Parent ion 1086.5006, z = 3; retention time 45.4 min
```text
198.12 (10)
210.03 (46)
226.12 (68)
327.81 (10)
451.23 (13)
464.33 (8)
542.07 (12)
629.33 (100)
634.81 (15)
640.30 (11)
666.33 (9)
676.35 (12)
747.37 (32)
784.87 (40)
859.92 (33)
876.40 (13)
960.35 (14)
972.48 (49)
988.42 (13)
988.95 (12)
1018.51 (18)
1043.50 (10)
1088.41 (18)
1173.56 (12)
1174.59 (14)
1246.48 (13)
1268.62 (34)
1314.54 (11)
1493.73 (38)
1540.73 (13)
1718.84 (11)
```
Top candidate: DGGGENTEEAQPQPQPQPQPQAQSQPPSSNK with an M+1 precursor
Posterior probability: 0.85
Chemical formula: C133H206N42O54
Calculated mass: 3255.4665 Da
Backbone bonds with an ion: 8 of 30
Order not shown by the fragments: D1-A10, P12-Q15, P16-Q17, P18-Q19, P20-Q21, Q23-Q25, P26-K31
Fragment assignments:
198.12	internal QP-CO
226.12	internal QP
451.23	internal QPQP
629.33	y6
634.81	y12++
640.30	internal PQAQSQ
747.37	y14++
859.92	y16++
960.35	b10
972.48	y9
1043.50	y10
1088.41	b11
1268.62	y12
1493.73	y14
1718.84	y16

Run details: This sample is of Homo sapiens origin. Experimental condition: material: cell lysate tryptic digest; method: 1D RP UHPLC-MS/MS, 360 min gradient. Peptides were generated by digestion with trypsin. Fragmented using HCD.